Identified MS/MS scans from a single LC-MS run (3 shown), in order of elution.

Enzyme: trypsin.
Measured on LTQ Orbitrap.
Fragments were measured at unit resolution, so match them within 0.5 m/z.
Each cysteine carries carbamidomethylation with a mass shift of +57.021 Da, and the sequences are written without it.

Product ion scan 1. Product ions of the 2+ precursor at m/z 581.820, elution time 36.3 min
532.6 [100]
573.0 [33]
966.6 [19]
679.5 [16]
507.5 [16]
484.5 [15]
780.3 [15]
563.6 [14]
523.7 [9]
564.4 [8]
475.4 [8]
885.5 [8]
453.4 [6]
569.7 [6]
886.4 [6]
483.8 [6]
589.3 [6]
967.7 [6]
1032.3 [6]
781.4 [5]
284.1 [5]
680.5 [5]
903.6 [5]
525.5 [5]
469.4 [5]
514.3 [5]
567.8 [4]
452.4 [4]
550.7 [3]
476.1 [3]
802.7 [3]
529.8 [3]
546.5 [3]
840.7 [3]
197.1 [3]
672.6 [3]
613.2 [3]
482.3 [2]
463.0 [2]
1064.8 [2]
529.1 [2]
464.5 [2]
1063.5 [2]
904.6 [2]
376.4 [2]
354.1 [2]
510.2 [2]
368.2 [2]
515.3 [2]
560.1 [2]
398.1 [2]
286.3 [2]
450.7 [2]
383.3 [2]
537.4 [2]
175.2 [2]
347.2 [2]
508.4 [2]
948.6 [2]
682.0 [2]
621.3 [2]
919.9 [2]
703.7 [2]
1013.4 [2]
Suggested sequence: VPWTFGGGTKL (prob. 0.99)
Explained peaks: y6 or y10++ = 532.6 | precursor-H2O++ = 573.0 | y9 = 966.6 | y7 = 679.5 | b10-H2O++ = 507.5 | b4 = 484.5 | y8 = 780.3 | y10-H2O++ = 523.7 | y5 = 475.4 | b9-H2O = 885.5 | y9++ = 483.8 | y9 M+1 = 967.7 | y8 M+1 = 781.4 | y7 M+1 = 680.5 | b9 = 903.6 | y6-H2O = 514.3 | b8 = 802.7 | b2 = 197.1 | y10 = 1063.5 | b9 M+1 = 904.6 | y6-H2O M+1 = 515.3

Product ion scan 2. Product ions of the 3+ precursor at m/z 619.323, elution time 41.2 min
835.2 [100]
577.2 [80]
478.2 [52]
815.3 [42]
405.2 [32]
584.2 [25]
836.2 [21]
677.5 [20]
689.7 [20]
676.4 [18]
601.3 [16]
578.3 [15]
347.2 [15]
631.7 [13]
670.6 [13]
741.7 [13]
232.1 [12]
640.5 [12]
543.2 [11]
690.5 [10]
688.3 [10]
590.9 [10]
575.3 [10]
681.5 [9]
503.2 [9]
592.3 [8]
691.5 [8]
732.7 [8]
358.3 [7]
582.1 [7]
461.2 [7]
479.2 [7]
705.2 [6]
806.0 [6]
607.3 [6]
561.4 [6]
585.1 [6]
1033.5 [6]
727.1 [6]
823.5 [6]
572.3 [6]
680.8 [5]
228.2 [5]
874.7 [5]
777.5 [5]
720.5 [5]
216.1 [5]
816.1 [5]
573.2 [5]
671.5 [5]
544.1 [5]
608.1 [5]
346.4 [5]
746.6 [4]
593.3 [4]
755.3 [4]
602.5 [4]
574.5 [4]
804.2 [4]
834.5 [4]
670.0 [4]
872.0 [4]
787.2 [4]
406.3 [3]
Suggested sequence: LNFQGKPFTFVVMN[Deamidated]GR (prob. 0.98)
Explained peaks: y5 = 577.2 | y4 = 478.2 | y14++ = 815.3 | y12++ = 677.5 | b12++ = 689.7 | y6 = 676.4 | y5 M+1 = 578.3 | y3 = 347.2 | y13++ = 741.7 | y2 = 232.1 | b11++ = 640.5 | b5-NH3 = 543.2 | b6 = 688.3 | b10++ = 590.9 | b4 = 503.2 | y4 M+1 = 479.2 | b9 = 1033.5 | y7 = 823.5 | b2 = 228.2 | b5-NH3 M+1 = 544.1 | b13++ = 755.3 | y15++ = 872.0

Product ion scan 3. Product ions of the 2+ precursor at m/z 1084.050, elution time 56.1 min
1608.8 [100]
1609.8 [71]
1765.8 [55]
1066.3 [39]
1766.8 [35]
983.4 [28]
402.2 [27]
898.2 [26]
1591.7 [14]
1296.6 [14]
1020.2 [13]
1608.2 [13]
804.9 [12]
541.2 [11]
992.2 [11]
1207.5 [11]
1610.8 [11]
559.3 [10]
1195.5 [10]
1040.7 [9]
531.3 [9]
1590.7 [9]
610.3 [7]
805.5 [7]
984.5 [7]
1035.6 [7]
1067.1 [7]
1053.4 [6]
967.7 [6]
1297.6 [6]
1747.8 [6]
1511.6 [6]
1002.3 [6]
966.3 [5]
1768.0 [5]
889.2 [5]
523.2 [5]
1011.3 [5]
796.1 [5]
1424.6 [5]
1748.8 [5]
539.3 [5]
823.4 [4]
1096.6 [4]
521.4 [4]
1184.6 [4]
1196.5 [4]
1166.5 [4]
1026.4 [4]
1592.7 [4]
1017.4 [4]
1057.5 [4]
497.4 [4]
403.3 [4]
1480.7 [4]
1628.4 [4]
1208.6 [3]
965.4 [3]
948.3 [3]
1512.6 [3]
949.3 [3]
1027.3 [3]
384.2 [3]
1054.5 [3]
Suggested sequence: PSSTWPSQTVICNVAHPASK (prob. 0.99)
Explained peaks: y15 = 1608.8 | y15 M+1 = 1609.8 | b16 = 1765.8 | b16 M+1 = 1766.8 | y9 = 983.4 | y4 = 402.2 | y16++ = 898.2 | y15-NH3 = 1591.7 | y12 = 1296.6 | y15++ = 804.9 | b5-H2O = 541.2 | y18++ = 992.2 | b5 = 559.3 | y11 = 1195.5 | a5 = 531.3 | y15-H2O = 1590.7 | y6 = 610.3 | y9 M+1 = 984.5 | y19++ = 1035.6 | b10-H2O = 1053.4 | y12 M+1 = 1297.6 | b16-H2O = 1747.8 | y9-NH3 = 966.3 | y13 = 1424.6 | y5 = 539.3 | y8 = 823.4 | y10 = 1096.6 | b11 = 1184.6 | y11 M+1 = 1196.5 | b11-H2O = 1166.5 | y15-NH3 M+1 = 1592.7 | y4 M+1 = 403.3 | y9-H2O = 965.4 | y17++ = 948.3 | y4-H2O = 384.2